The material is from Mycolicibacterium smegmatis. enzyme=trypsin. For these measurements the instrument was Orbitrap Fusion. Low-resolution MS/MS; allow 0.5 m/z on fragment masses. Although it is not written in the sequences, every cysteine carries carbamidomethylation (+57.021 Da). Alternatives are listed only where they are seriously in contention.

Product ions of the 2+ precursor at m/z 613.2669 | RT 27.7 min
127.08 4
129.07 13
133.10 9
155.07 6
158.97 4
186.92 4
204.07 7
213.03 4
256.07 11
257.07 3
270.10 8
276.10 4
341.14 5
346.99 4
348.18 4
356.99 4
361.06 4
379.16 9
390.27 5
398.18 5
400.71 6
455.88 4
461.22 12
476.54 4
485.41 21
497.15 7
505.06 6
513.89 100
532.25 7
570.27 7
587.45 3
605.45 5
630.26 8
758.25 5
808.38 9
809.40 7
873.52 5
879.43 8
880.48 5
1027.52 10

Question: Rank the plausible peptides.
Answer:
  ADCAEFAASGAR - almost certain

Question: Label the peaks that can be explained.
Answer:
461.22,y5
532.25,y6
808.38,y8
879.43,y9
186.92,b2
346.99,b3
158.97,a2
880.48,y9 isotope

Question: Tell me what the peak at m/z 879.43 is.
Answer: m/z 879.43 corresponds to y9, i.e. the last 9 residues (AEFAASGAR), charge 1+.

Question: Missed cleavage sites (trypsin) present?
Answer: No, none.

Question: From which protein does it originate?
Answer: proline dehydrogenase (MSMEI_4989, I7FRM7), residues 180 to 191.